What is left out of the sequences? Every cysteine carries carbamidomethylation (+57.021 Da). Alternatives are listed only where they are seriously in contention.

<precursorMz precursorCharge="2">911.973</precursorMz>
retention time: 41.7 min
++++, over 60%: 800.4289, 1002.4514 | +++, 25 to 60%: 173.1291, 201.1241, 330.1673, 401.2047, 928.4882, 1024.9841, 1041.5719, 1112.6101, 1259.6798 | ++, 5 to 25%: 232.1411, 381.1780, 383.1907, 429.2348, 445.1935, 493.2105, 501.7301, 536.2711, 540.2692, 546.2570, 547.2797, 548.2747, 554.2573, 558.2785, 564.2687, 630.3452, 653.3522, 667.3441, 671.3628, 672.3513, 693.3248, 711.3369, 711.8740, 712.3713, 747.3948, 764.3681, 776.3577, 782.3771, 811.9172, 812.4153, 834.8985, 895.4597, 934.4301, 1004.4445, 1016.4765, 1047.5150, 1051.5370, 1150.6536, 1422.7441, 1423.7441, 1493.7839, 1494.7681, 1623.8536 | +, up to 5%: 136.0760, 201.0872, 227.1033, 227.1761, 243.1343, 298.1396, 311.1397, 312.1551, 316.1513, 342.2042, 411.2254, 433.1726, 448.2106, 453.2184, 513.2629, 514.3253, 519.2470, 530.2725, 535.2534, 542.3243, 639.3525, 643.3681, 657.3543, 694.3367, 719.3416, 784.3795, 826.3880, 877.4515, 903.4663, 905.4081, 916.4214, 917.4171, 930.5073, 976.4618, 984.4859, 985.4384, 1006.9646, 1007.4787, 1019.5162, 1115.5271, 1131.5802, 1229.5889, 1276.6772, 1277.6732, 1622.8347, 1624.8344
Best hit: SLEAYFAIQPRPSSEK (99%)
Mods: none; Cleavages seen: 9 of 15; Precursor neutral mass: 1821.931 Da; Residues the ladder does not order: S1-L2, P10-R11, P12-K16
Fragment assignments:
mz,ion
800.4289,y7
1259.6798,y11
928.4882,y8
1112.6101,y10
1041.5719,y9
201.1241,b2
330.1673,b3
401.2047,b4
173.1291,a2
1423.7441,y12 13C
547.2797,y5
1422.7441,y12
782.3771,b7
747.3948,y13^2+
564.2687,b5
812.4153,y14^2+ 13C
712.3713,y12^2+ 13C
546.2570,b5-H2O
811.9172,y14^2+
536.2711,a5
764.3681,b7-H2O
1493.7839,y13
693.3248,b6-H2O
711.8740,y12^2+
383.1907,b4-H2O
711.3369,b6
895.4597,b8
630.3452,y11^2+
312.1551,b3-H2O
201.0872,int EA
136.0760,imm Y
903.4663,prec-NH3^2+
243.1343,int LE
1622.8347,y14
453.2184,int AYFA
1277.6732,b11 13C
1276.6772,b11
877.4515,b8-H2O
311.1397,int YF

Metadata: This one is from Homo sapiens. Peptides were produced with trypsin as the protease. Spectra were acquired by HCD fragmentation.